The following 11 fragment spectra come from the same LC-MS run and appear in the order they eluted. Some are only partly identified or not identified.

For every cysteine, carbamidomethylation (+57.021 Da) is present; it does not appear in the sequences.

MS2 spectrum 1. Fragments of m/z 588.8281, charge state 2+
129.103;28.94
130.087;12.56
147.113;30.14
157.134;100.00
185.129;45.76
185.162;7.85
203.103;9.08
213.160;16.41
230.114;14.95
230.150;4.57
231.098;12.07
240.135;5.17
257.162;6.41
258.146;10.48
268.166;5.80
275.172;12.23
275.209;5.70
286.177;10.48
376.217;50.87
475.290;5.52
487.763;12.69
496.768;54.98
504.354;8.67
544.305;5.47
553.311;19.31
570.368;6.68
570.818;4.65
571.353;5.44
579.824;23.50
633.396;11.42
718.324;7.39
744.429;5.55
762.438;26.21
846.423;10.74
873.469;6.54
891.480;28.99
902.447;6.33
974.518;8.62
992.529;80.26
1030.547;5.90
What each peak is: 129.10 -> y1-H2O, 130.09 -> y1-NH3, 147.11 -> y1, 157.13 -> a2, 185.13 -> b2, 203.10 -> int(TE-CO), 230.15 -> int(KT), 231.10 -> int(TE), 240.14 -> int(EK-H2O), 258.15 -> int(EK), 268.17 -> b3-H2O, 275.21 -> y2, 286.18 -> b3, 487.76 -> y8-H2O++, 496.77 -> y8++, 504.35 -> y4, 544.31 -> y9-H2O++, 553.31 -> y9++, 579.82 -> p-H2O++, 633.40 -> y5, 744.43 -> y6-H2O, 762.44 -> y6, 873.47 -> y7-H2O, 891.48 -> y7, 902.45 -> b8, 974.52 -> y8-H2O, 992.53 -> y8, 1030.55 -> b9
Ranking:
#1 ALTEEEKTKK: 99%
Modifications: none

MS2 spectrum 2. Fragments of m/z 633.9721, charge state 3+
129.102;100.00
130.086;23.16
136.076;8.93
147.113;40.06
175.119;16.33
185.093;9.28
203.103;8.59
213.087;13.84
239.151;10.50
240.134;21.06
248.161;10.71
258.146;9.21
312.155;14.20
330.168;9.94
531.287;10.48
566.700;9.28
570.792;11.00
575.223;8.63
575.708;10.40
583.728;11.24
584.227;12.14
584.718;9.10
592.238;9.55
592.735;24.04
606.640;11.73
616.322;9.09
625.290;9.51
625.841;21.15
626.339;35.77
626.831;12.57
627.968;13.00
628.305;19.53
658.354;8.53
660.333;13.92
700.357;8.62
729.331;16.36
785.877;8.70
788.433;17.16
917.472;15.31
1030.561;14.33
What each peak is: 129.10 -> y1-H2O, 130.09 -> y1-NH3, 136.08 -> imm Y, 147.11 -> y1, 203.10 -> a2, 213.09 -> b2-H2O, 248.16 -> y2, 312.16 -> b3-H2O, 330.17 -> b3, 627.97 -> p-H2O+++, 628.31 -> p-NH3+++, 700.36 -> y6, 729.33 -> y12++, 785.88 -> y13++
Ranking:
#1 ETVIKDM(ox)TEHTTSYTK: 90%
Modifications: oxidation on M7; Protein's organism: Dicentrarchus labrax

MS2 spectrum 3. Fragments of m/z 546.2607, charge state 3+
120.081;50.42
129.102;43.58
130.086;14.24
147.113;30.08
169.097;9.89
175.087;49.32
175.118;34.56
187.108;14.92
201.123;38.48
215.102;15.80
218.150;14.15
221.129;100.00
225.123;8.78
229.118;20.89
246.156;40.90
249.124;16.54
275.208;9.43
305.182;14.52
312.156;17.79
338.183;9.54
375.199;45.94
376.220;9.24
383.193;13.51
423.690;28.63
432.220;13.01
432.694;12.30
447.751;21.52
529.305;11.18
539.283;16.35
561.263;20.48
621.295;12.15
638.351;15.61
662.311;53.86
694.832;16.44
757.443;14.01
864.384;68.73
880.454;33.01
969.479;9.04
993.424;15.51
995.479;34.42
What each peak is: 120.08 -> imm F, 129.10 -> y1-H2O, 130.09 -> y1-NH3, 147.11 -> y1, 221.13 -> a2, 249.12 -> b2, 275.21 -> y2, 621.30 -> y11++, 694.83 -> y12++, 969.48 -> y8
Ranking:
#1 TFFGNTDNNDHVKK: 90%
Modifications: none; Protein's organism: Dicentrarchus labrax

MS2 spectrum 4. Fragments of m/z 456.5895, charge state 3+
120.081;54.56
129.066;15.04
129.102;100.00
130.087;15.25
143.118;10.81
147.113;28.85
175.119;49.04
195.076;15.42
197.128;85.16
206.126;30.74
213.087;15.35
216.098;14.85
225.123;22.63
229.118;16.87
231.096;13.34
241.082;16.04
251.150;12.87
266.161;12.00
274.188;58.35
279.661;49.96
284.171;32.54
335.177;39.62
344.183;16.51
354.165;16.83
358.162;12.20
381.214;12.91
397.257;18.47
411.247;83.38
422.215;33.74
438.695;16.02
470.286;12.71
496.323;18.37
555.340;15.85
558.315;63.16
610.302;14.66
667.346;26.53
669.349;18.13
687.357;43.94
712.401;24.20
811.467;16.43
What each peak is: 129.10 -> y1-H2O, 130.09 -> y1-NH3, 147.11 -> y1, 231.10 -> a2, 241.08 -> b2-H2O, 266.16 -> y2-H2O, 284.17 -> y2, 397.26 -> y3, 470.29 -> y8++, 496.32 -> y4, 555.34 -> y10++, 712.40 -> y6, 811.47 -> y7
Ranking:
#1 EEGLKVSEVLHK: 99%
Modifications: none; Protein's organism: Dicentrarchus labrax

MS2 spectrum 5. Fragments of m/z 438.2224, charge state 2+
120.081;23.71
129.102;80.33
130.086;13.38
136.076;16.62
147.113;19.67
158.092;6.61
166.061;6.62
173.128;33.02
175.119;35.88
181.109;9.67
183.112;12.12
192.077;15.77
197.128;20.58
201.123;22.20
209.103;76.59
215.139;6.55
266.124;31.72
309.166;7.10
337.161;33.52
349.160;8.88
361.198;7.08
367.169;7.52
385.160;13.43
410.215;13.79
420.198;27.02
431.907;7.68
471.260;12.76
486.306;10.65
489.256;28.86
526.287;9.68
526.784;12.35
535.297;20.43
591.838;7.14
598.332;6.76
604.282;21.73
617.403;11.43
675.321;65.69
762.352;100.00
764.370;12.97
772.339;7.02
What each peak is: 158.09 -> y1-NH3, 173.13 -> a2, 175.12 -> y1, 183.11 -> b2-H2O, 201.12 -> b2, 361.20 -> y2, 489.26 -> y3, 604.28 -> y4, 675.32 -> y5, 762.35 -> y6
Ranking:
#1 LSADQWR: 90%
#2 ISADQWR: 5%
The sequence fits with Ile and with Leu.
Modifications: none

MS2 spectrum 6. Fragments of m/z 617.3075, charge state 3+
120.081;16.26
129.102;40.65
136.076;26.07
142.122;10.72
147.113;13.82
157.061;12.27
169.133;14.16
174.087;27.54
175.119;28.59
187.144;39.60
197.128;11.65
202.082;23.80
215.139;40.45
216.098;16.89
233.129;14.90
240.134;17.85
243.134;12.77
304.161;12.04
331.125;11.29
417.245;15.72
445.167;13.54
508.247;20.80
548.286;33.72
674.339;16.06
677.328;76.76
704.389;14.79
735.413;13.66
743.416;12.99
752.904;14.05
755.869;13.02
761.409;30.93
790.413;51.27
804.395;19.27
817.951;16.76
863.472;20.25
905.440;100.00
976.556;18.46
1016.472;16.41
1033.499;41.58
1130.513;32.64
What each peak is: 136.08 -> imm Y, 175.12 -> y1, 215.14 -> a2, 243.13 -> b2, 674.34 -> y11++, 743.42 -> y6, 755.87 -> y12++, 804.40 -> y13++
Ranking:
#1 LEPYTEDMKAQIQQR: 90%
Modifications: none
Probable co-eluting peptide: NSQDIEMLER, 2+, precursor 617.79. Ions: 202.08 -> b2, 304.16 -> y2, 417.25 -> y3, 445.17 -> b4, 548.29 -> y4, 677.33 -> y5, 790.41 -> y6, 905.44 -> y7, 1033.50 -> y8

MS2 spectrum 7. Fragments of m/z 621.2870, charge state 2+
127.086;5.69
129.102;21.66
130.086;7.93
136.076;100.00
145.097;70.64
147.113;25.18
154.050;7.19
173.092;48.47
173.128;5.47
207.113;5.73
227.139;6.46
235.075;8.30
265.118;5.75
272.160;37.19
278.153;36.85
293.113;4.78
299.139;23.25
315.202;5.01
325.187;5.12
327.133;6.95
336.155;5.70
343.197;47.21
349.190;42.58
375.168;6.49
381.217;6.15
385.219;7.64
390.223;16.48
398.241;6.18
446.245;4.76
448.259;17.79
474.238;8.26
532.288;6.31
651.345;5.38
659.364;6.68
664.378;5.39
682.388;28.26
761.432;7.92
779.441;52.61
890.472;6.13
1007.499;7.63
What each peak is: 129.10 -> y1-H2O, 130.09 -> y1-NH3, 147.11 -> y1, 235.08 -> b2, 1007.50 -> y9
Ranking:
#1 SM(ox)NLCSMAALK: 60%
#2 anything else: 40%

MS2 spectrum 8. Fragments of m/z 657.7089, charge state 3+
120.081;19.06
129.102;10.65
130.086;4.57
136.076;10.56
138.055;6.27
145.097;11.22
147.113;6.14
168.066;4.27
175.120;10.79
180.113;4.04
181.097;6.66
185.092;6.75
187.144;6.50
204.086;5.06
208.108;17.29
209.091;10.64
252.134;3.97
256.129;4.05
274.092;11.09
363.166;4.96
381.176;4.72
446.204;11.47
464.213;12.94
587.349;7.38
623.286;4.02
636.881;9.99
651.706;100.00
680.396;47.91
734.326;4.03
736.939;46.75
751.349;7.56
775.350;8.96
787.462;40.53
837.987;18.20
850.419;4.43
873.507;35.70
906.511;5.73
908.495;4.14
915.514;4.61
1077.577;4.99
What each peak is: 120.08 -> imm F, 175.12 -> y1, 208.11 -> b2-H2O, 209.09 -> b2-NH3, 381.18 -> b4-NH3, 587.35 -> y10++, 636.88 -> y11++, 651.71 -> p-H2O+++, 680.40 -> y12++, 736.94 -> y13++, 787.46 -> y14++, 837.99 -> y15++, 873.51 -> y16++, 915.51 -> y8-NH3
Ranking:
#1 QPATTLSVQLAAIQAFRR: 90%
Modifications: none; Protein's organism: Dicentrarchus labrax

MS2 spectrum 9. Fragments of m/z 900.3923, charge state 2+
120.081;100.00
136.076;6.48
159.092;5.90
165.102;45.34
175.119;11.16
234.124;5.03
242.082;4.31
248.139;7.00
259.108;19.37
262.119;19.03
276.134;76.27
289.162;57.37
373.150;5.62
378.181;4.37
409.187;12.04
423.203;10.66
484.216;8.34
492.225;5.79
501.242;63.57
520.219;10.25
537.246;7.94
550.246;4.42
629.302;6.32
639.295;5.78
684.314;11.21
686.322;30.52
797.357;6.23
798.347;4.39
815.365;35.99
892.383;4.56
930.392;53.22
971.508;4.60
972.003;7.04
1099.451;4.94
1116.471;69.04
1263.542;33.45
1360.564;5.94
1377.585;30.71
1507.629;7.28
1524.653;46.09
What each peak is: 120.08 -> imm F, 159.09 -> imm W, 175.12 -> y1, 234.12 -> int(FN-CO), 248.14 -> a2, 259.11 -> b2-NH3, 262.12 -> int(FN), 276.13 -> b2, 289.16 -> y2, 409.19 -> int(FNF), 423.20 -> b3, 484.22 -> y4-NH3, 501.24 -> y4, 520.22 -> b4-NH3, 537.25 -> b4, 629.30 -> y5, 684.31 -> b5, 686.32 -> y6, 797.36 -> y7-H2O, 815.37 -> y7, 930.39 -> y8, 1099.45 -> y9-NH3, 1116.47 -> y9, 1263.54 -> y10, 1360.56 -> y11-NH3, 1377.59 -> y11, 1507.63 -> y12-NH3, 1524.65 -> y12
Ranking:
#1 FQFNFWDEGQPDNR: 99%
Modifications: none

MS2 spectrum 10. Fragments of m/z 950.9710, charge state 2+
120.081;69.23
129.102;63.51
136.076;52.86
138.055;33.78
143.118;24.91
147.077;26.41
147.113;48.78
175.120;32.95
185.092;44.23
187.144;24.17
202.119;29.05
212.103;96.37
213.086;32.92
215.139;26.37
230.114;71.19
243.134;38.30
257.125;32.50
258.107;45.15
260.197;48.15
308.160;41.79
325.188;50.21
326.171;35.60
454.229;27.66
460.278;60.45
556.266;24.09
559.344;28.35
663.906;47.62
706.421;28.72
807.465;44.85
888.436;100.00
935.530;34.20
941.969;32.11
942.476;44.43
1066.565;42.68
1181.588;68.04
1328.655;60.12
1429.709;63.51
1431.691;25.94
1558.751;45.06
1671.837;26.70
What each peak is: 120.08 -> imm F, 129.10 -> y1-H2O, 147.11 -> y1, 187.14 -> int(TI-CO), 202.12 -> a2, 212.10 -> b2-H2O, 213.09 -> b2-NH3, 215.14 -> int(TI), 230.11 -> b2, 243.13 -> int(IE), 260.20 -> y2, 325.19 -> b3-H2O, 326.17 -> b3-NH3, 454.23 -> b4-H2O, 460.28 -> y4, 556.27 -> b5-NH3, 559.34 -> y5, 706.42 -> y6, 807.47 -> y7, 935.53 -> y8, 941.97 -> p-H2O++, 942.48 -> p-H2O++ isotope, 1066.57 -> y9, 1181.59 -> y10, 1328.66 -> y11, 1429.71 -> y12, 1558.75 -> y13, 1671.84 -> y14
Ranking:
#1 QTIETFDMQTFVAELK: 99%
Modifications: none; Protein's organism: Dicentrarchus labrax

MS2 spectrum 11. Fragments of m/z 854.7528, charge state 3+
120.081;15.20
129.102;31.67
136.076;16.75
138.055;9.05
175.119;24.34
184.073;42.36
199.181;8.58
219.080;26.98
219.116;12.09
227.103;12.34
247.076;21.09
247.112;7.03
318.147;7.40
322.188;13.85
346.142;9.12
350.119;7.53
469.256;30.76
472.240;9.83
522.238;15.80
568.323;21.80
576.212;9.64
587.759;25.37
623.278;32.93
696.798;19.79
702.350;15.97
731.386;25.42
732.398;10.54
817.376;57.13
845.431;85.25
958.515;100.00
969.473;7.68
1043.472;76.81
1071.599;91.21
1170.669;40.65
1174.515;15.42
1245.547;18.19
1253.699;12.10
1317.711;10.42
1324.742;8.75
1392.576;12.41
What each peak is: 120.08 -> imm F, 136.08 -> imm Y, 175.12 -> y1, 219.08 -> a2, 247.08 -> b2, 318.15 -> a3, 322.19 -> y2, 346.14 -> b3, 472.24 -> int(KDLD), 522.24 -> b9++, 587.76 -> b10++, 623.28 -> b11++, 702.35 -> b6, 817.38 -> b7, 1043.47 -> b9, 1174.52 -> b10, 1245.55 -> b11, 1317.71 -> y10
Ranking:
#1 DMVKDLDPEMAMVLINYVYFR: 90%
Modifications: none; Protein's organism: Dicentrarchus labrax

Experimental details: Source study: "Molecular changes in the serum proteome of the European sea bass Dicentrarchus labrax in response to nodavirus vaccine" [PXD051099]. The biological source of the sample is Dicentrarchus labrax. The study characterises the serum proteome of European sea bass by shotgun proteomics and compares serum from fish vaccinated against red-spotted grouper nervous necrosis nodavirus (RGNNV) with serum from unvaccinated fish. Sample details: material: blood serum. Digestion enzyme: trypsin. Mass spectrometer: Orbitrap Exploris 480.